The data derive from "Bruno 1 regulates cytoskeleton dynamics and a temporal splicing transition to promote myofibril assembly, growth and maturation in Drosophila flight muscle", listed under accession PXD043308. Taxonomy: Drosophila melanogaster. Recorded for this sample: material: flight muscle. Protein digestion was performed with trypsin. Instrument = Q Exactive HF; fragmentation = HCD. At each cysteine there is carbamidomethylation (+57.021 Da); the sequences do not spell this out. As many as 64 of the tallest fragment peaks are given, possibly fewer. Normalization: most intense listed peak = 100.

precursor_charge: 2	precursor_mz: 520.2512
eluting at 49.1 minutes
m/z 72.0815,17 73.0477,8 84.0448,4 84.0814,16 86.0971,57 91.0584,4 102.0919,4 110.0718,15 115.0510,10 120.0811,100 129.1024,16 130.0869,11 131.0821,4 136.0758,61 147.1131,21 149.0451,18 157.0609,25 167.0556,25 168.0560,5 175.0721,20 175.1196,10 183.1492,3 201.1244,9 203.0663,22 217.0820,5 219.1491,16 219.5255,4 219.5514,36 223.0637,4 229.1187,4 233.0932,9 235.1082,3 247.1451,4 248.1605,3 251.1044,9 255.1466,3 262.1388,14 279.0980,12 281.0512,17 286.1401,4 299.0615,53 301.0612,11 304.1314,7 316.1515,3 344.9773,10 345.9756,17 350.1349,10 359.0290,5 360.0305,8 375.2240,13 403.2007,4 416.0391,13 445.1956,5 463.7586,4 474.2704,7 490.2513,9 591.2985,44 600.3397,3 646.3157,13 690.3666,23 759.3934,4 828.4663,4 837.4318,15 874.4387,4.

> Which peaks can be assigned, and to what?
y1	147.1131
y2	262.1388
y3	375.2240
y4	490.2513
y5	591.2985
y6	690.3666
y7	837.4318
b2	203.0663
b3	350.1349
y1-H2O	129.1024
y1-NH3	130.0869
a2	175.0721
VT internal	201.1244
TD internal	217.0820
FV-CO internal	219.1491
DL internal	229.1187
FV internal	247.1451
VTD internal	316.1515
TDLD internal	445.1956
imm. V	72.0815
imm. K-NH3	84.0814
imm. L/I	86.0971
imm. F	120.0811

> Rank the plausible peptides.
SDFVTDLDK (prob. 0.99)

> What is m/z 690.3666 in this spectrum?
The ion at m/z 690.3666 is y6, corresponding to the last 6 residues (VTDLDK), charge 1+.